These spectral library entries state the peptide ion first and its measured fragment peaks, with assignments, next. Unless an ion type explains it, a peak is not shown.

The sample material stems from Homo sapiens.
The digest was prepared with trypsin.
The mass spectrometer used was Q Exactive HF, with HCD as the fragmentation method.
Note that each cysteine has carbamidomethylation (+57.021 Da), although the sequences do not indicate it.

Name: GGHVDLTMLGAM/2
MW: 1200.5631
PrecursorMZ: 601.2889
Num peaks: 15
110.072 29 Imm-H
150.058 100 y1
221.095 23 y2
242.150 8 internal LGA
252.108 18 b3
278.118 7 y3
351.176 8 b4
466.204 12 b5
579.288 9 b6
662.323 22 b7-H2O
680.338 24 b7
793.366 26 b8-H2O
811.374 35 b8
924.464 8 b9
981.478 13 b10
P(correct): 0.99

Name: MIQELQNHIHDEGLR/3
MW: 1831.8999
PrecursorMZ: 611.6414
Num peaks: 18
110.072 95 Imm-H
175.119 39 y1
217.137 100 a2
242.151 11 internal IQ
245.133 11 b2
258.109 10 internal QE
345.226 10 y3
474.266 29 y4
589.297 15 y5
601.289 12 y10-NH3²⁺
666.342 12 y11²⁺
726.352 47 y6
730.870 13 y12²⁺
785.889 11 y13-H2O²⁺
786.384 31 y13-NH3²⁺
839.435 19 y7
976.488 11 y8
1090.533 12 y9
P(correct): 0.99

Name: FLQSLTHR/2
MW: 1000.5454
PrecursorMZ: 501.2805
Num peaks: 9
110.072 63 Imm-H
120.081 71 Imm-F
158.093 19 y1-NH3
175.119 100 y1
233.165 33 a2
413.225 11 y3
613.346 30 y5
724.378 10 y6-NH3
741.401 45 y6
P(correct): 0.98

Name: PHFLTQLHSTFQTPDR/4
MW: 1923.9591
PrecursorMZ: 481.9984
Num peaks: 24
110.072 71 Imm-H
120.081 89 Imm-F
175.119 75 y1
185.092 7 internal PD-CO
194.103 16 y3²⁺
207.127 12 a2
213.087 7 internal PD
230.113 8 internal TQ
235.119 89 b2
251.150 7 internal LH
285.135 9 internal HF
290.147 17 y2
370.172 7 y3-NH3
382.188 11 b3
387.199 100 y3
487.762 9 b8²⁺
488.247 30 y4
495.274 7 b4
572.799 15 b10-H2O²⁺
598.293 8 y5-H2O
599.280 7 y5-NH3
724.375 8 b6
837.462 12 b7
933.438 9 y8-H2O
P(correct): 0.99